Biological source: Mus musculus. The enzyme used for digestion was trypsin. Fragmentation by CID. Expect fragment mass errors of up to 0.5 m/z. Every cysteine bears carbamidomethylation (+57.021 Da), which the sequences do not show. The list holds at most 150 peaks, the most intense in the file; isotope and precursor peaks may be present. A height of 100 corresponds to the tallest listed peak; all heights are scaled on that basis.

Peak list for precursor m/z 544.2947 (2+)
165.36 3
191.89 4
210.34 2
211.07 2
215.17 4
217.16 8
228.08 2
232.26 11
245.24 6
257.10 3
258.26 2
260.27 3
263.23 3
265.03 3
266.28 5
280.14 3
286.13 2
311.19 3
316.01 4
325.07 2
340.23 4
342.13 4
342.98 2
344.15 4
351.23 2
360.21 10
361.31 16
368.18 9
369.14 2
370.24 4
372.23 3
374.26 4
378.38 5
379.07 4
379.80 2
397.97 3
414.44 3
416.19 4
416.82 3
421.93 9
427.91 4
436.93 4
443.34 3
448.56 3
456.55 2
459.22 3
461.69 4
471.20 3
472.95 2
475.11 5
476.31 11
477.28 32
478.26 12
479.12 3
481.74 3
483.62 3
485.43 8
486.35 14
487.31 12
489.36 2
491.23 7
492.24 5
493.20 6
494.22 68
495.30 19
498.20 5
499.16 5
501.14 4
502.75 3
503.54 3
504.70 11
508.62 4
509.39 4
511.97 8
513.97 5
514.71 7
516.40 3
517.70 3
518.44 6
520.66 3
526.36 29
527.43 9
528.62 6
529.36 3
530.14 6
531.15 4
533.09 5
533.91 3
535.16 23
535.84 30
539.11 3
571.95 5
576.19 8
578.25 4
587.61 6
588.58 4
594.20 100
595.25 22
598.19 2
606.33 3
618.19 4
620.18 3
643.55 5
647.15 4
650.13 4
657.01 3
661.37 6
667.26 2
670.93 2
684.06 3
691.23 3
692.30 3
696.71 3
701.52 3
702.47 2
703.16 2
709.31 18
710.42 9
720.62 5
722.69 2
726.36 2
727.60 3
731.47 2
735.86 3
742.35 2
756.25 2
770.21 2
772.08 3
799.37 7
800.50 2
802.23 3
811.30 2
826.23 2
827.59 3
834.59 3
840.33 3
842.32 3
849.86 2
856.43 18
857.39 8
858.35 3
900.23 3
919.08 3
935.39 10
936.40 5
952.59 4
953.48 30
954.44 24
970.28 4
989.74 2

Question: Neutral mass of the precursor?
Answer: 1086.575 Da, obtained as 2 × (m/z − 1.00728).

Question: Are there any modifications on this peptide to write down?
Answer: Yes, modified as follows: a heavy SILAC label on K1 and a heavy SILAC label on K9.

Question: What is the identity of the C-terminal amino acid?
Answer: Lysine, i.e. K.

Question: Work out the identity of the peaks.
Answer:
  368.18 y3 +NTK[+6.0201]
  594.20 y5 +PE
  709.31 y6 +D
  856.43 y7 +F
  953.48 y8 +P
  477.28 y8++
  232.26 b2 +K[+6.0201]P
  494.22 b4 +FD
  935.39 b8
  576.19 y5-H2O
  215.17 b2-NH3
  476.31 b4-H2O
  535.16 precursor-H2O++
  369.14 y3 iso1
  495.30 b4 iso1
  595.25 y5 iso1
  710.42 y6 iso1
  857.39 y7 iso1

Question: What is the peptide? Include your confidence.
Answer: K[+6.0201]PFDPENTK[+6.0201]
Estimated probability: 99%

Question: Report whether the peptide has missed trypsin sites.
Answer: No site was missed.

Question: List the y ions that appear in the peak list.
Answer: y3, y5, y6, y7 and y8.

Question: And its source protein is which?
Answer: Alpha-1-antitrypsin 1-5 (Serpina1e, Q00898), residues 214 to 222.